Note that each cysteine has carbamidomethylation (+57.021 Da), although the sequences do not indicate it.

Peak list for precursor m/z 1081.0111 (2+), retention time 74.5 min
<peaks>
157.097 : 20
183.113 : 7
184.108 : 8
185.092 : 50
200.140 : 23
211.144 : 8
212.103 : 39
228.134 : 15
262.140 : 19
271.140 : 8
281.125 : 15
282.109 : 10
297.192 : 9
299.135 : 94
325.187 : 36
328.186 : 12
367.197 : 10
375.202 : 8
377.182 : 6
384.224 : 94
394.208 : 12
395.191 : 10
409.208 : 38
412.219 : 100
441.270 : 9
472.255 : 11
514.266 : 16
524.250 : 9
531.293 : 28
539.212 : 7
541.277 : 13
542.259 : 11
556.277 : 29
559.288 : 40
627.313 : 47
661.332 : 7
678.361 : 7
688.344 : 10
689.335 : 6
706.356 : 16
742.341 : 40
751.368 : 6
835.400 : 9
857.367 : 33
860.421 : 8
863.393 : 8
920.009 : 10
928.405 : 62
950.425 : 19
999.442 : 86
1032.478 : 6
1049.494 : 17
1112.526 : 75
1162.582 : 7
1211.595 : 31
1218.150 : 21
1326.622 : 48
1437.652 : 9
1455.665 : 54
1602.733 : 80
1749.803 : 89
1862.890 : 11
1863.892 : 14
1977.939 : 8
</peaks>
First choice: SPNIFFEDVLAADDAFFDK
Reliability: 99%
Modified residues: none; Molecular formula: C101H141N21O32; Monoisotopic mass: 2160.0052 Da; Share of listed intensity explained: 91%; Backbone bonds with an ion: 16 of 18; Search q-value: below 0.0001; Neutral mass: 2160.008 Da; Order not fixed by the main ion series: S1-P2, D18-K19
Matched peaks:
157.097	a2
184.108	internal PN-CO
185.092	b2
200.140	internal NI-CO
212.103	internal PN
228.134	internal NI
262.140	y2
271.140	a3
281.125	b3-H2O
282.109	b3-NH3
299.135	b3
325.187	internal PNI
328.186	internal DVL
375.202	internal NIF
384.224	a4
394.208	b4-H2O
395.191	b4-NH3
409.208	y3
412.219	b4
472.255	internal PNIF
531.293	a5
539.212	internal FFED
541.277	b5-H2O
542.259	b5-NH3
556.277	y4
559.288	b5
627.313	y5
678.361	a6
688.344	b6-H2O
689.335	b6-NH3
706.356	b6
742.341	y6
835.400	b7
857.367	y7
928.405	y8
950.425	b8
999.442	y9
1049.494	b9
1112.526	y10
1162.582	b10
1211.595	y11
1326.622	y12
1437.652	y13-H2O
1455.665	y13
1602.733	y14
1749.803	y15
1862.890	y16
1863.892	y16 isotope

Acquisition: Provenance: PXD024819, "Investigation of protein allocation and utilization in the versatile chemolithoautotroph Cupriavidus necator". Sample origin: Cupriavidus necator H16. Sample conditions: strain: H16 (DSM 428); genome: GCA_000009285.2; material: whole cells; setting: chemostat steady state; medium: minimal medium, ammonium limitation (fructose carbon source); dilution rate: 0.25 per hour. Proteins were cut into peptides with trypsin. Data were collected with HCD fragmentation on Q Exactive HF.